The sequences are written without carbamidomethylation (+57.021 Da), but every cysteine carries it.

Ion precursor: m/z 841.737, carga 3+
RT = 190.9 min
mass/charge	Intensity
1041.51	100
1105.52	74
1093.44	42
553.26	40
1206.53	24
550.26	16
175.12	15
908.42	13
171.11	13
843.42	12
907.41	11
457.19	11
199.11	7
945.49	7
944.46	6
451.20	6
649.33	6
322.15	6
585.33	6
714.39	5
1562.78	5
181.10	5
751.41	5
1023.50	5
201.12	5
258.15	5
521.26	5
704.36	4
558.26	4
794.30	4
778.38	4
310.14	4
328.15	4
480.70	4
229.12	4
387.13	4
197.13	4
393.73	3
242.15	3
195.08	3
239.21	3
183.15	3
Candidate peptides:
#1 LAGMEEEFGEILVPTEEVVEM[Oxidation]R (prob. 0.99)
Elemental formula: C109H175N25O39S2
Theoretical neutral mass: 2522.1920 Da
Bonds covered: 11 of 21
Protein match: Transcription termination/antitermination protein NusG (nusG, Q9HWC4)
Location: 28-49
What each peak is:
int(PT-28): 171.11
y1: 175.12
int(PT-18): 181.10
int(VP): 197.13
int(PT): 199.11
int(EV-28): 201.12
int(EV): 229.12
b3: 242.15
y2-64: 258.15
int(PTE-18): 310.14
y2: 322.15
int(PTE): 328.15
y3: 451.20
int(PTEE): 457.19
y9-64^2+: 521.26
y4: 550.26
y9^2+: 553.26
y5-64: 585.33
y5: 649.33
y6: 778.38
y7-64: 843.42
y7: 907.41
y7 isotope: 908.42
y8-64: 944.46
y9-64: 1041.51
b10: 1093.44
y9: 1105.52
b11: 1206.53

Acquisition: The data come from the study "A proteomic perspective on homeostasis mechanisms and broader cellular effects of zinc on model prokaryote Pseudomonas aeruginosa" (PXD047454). Biological source: Pseudomonas aeruginosa PAO1. Sample conditions: material: cells; medium: M9 minimal medium; time: 16 h (mid-log phase). Protease for the digest: trypsin. Analysis was carried out on Q Exactive.